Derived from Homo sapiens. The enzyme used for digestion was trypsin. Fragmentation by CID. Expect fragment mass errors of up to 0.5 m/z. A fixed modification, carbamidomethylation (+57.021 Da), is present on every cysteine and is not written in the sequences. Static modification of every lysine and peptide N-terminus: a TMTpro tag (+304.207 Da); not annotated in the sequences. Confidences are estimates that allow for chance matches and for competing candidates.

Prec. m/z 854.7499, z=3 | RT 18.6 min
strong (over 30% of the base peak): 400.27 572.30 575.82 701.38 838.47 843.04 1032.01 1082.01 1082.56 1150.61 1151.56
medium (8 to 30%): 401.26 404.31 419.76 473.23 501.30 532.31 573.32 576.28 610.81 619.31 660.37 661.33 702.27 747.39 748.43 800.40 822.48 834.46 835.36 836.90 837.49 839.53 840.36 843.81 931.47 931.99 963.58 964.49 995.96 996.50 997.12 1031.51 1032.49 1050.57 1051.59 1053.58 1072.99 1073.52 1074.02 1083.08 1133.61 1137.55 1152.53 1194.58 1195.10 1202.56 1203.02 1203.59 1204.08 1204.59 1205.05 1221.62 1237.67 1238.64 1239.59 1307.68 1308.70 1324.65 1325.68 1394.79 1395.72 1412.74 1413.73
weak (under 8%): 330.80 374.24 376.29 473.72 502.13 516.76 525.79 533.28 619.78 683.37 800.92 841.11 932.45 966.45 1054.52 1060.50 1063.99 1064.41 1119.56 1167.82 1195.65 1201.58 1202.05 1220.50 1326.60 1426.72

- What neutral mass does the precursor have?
  Computed: 2561.228 Da. Method: (m/z − 1.00728) × 3.

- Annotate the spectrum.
  400.27 -> y4 | 501.30 -> y5 | 572.30 -> y6 | 701.38 -> y7 | 838.47 -> y8 | 419.76 -> y8++ | 966.45 -> y9 | 1053.58 -> y10 | 1150.61 -> y11 | 575.82 -> y11++ | 1237.67 -> y12 | 619.31 -> y12++ | 1324.65 -> y13 | 800.40 -> y16++ | 404.31 -> b1 | 532.31 -> b2 | 660.37 -> b3 | 747.39 -> b4 | 374.24 -> b4++ | 834.46 -> b5 | 963.58 -> b6 | 1050.57 -> b7 | 525.79 -> b7++ | 1137.55 -> b8 | 1238.64 -> b9 | 1325.68 -> b10 | 1412.74 -> b11 | 931.47 -> b15++ | 995.96 -> b16++ | 1031.51 -> b17++ | 1082.01 -> b18++ | 1194.58 -> b21++ | 683.37 -> y7-H2O | 1119.56 -> b8-H2O | 1221.62 -> b9-NH3 | 1307.68 -> b10-H2O | 1072.99 -> b18-H2O++ | 376.29 -> a1 | 401.26 -> y4 isotope | 502.13 -> y5 isotope | 533.28 -> b2 isotope | 573.32 -> y6 isotope | 661.33 -> b3 isotope | 702.27 -> y7 isotope | 748.43 -> b4 isotope | 835.36 -> b5 isotope | 839.53 -> y8 isotope | 964.49 -> b6 isotope | 1051.59 -> b7 isotope | 1054.52 -> y10 isotope | 1151.56 -> y11 isotope | 1239.59 -> b9 isotope | 1308.70 -> b10-H2O isotope | 1326.60 -> b10 isotope | 1413.73 -> b11 isotope

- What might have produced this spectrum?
  * VQQSSESSTSSPSQHEATPGAR, probability 99%

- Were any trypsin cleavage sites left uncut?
  Missed cleavages: none.